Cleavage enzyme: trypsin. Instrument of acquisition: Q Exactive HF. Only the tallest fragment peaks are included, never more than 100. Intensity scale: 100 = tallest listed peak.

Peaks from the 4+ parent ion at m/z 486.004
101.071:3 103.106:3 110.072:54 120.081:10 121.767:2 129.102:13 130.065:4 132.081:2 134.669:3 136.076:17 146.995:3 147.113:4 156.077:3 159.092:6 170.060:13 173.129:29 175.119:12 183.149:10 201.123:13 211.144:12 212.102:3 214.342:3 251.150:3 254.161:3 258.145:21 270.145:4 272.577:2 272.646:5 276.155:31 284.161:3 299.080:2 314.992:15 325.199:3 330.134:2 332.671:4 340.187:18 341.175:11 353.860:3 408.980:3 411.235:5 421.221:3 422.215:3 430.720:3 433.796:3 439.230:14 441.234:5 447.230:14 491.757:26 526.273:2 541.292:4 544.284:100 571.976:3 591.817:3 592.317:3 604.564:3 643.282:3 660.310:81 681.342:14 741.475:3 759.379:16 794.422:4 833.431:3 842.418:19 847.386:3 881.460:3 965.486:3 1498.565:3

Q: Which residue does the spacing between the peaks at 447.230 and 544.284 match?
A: The match is proline (P): gap 97.054, residue mass 97.053.

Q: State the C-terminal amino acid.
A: R, that is, arginine.

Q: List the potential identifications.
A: RPAYGDVTVTSLHPGGSAR
How sure: 0.99
Other contenders: none close

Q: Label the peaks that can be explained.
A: 110.07 = immonium H; 136.08 = immonium Y; 173.13 = int(VT-CO); 175.12 = y1; 201.12 = int(VT); 212.10 = int(PGG); 251.15 = int(LH); 254.16 = b2; 272.65 = y6 2+; 325.20 = b3; 341.18 = y7 2+; 430.72 = b8 2+; 439.23 = int(TSLH); 441.23 = y9 2+; 447.23 = y5; 491.76 = y10 2+; 526.27 = y6-H2O; 541.29 = y11 2+; 544.28 = y6; 591.82 = y12 2+; 592.32 = y12 2+ isotope; 643.28 = b6-NH3; 660.31 = b6; 681.34 = y7; 759.38 = b7; 794.42 = y8; 842.42 = b8-H2O; 881.46 = y9; 965.49 = y10-NH3

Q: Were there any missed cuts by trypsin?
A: None present.

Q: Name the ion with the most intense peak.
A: Peak m/z 544.284 -> y6: the last 6 residues (PGGSAR), charge 1+.